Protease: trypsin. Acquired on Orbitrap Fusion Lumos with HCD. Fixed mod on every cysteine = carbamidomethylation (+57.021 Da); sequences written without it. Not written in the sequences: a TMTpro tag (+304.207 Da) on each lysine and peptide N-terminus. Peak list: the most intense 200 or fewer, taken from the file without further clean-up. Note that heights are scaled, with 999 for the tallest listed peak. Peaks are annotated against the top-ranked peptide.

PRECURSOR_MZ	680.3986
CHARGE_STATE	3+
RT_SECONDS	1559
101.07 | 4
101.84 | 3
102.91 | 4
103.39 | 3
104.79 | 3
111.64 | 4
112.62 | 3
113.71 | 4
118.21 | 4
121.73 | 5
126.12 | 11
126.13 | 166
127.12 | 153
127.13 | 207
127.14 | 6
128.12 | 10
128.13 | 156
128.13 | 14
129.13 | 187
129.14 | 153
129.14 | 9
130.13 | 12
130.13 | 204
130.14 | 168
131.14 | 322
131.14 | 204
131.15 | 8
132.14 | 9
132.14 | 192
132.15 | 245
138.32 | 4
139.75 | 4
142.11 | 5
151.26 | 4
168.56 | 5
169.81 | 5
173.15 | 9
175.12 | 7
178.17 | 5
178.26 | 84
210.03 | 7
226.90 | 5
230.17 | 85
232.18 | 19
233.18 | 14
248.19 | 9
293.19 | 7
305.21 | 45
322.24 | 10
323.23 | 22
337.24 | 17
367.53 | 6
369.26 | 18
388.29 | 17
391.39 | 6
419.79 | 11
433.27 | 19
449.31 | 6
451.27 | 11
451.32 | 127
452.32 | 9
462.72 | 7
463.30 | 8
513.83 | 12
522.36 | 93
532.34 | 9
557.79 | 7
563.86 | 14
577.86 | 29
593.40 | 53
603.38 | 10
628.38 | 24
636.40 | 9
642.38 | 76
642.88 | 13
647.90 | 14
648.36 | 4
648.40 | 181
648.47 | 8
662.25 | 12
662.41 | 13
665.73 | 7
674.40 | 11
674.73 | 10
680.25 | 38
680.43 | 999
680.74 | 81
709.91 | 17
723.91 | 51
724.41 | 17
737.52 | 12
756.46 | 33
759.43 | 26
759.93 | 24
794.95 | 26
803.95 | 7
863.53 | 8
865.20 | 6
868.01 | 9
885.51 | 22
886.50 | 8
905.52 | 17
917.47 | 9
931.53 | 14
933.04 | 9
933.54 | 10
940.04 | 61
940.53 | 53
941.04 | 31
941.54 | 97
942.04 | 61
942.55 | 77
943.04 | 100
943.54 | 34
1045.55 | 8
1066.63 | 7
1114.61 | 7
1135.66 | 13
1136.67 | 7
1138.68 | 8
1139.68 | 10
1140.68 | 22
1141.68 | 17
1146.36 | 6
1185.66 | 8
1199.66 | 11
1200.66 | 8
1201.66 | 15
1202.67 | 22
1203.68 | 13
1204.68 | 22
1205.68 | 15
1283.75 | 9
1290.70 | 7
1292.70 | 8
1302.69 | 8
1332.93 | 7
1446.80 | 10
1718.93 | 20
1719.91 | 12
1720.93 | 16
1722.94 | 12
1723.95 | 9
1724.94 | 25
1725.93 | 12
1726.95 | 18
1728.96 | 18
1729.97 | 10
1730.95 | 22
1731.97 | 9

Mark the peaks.
451.32 y1, 522.36 y2, 593.40 y3, 756.46 y4, 885.51 y5, 1114.61 y7, 1302.69 y9, 737.52 b1, 369.26 b1++, 419.79 b2++, 463.30 b3++, 513.83 b4++, 577.86 b5++, 1283.75 b6, 642.38 b6++, 1446.80 b7, 723.91 b7++, 759.43 b8++, 794.95 b9++, 674.40 parent-H2O+++, 101.07 imm Q, 305.21 cleaved tag, 126.12 reporter ion, 126.13 reporter ion, 127.12 reporter ion, 127.13 reporter ion, 127.14 reporter ion, 128.12 reporter ion, 128.13 reporter ion, 128.13 reporter ion, 129.13 reporter ion, 129.14 reporter ion, 129.14 reporter ion, 130.13 reporter ion, 130.13 reporter ion, 130.14 reporter ion, 131.14 reporter ion, 131.14 reporter ion, 131.15 reporter ion, 132.14 reporter ion, 132.14 reporter ion, 132.15 reporter ion, 452.32 y1 isotope, 642.88 b6++ isotope, 674.73 parent-H2O+++ isotope, 724.41 b7++ isotope, 759.93 b8++ isotope, 886.50 y5 isotope

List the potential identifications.
KTSTQEYAAK - 90%

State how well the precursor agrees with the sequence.
The theoretical m/z is 680.4033, which gives an error of -6.9 ppm.

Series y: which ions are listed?
y1, y2, y3, y4, y5, y7 and y9.

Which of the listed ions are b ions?
b1, b2, b3, b4, b5, b6, b7, b8 and b9.